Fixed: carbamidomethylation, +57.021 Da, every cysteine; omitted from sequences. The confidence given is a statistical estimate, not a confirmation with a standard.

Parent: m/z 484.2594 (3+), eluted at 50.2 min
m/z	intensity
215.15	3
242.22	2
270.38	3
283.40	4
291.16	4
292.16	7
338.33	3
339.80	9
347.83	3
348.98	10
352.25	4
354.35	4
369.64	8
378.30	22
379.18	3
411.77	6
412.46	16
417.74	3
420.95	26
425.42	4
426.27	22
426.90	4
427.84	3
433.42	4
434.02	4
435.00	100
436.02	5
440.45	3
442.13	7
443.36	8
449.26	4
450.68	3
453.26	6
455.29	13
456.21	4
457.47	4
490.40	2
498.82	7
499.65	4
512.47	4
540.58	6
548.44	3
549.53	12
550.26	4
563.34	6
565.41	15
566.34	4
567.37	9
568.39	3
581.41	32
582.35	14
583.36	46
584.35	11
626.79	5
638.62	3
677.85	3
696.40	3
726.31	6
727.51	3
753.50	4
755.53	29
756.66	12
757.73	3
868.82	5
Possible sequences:
* [Gln->pyro-Glu]-QNGSGRIRQAAGPR (confidence 80%)
Identified fragments: 755.53 [y7]; 378.30 [y7(2+)]; 435.00 [y8(2+)]; 583.36 [b6]; 696.40 [b7]; 348.98 [b7(2+)]; 565.41 [b6-H2O]; 339.80 [b7-H2O(2+)]; 581.41 [y6-H2O or b12-H2O(2+)]; 584.35 [b6+i]; 756.66 [y7+i]

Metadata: Species sampled: Homo sapiens. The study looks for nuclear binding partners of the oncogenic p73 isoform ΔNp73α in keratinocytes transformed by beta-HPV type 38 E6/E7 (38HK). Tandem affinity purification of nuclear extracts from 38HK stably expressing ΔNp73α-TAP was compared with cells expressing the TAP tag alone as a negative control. Sample details: strain: 38HK (HPV38 E6/E7-transformed keratinocytes); material: nuclear protein extract; extract: tandem affinity purification (IgG then calmodulin). The peptides come from proteins digested with trypsin. The measurements used LTQ Orbitrap Elite as the mass spectrometer and CID for fragmentation. Fragment masses are of low resolution, good to about 0.5 m/z.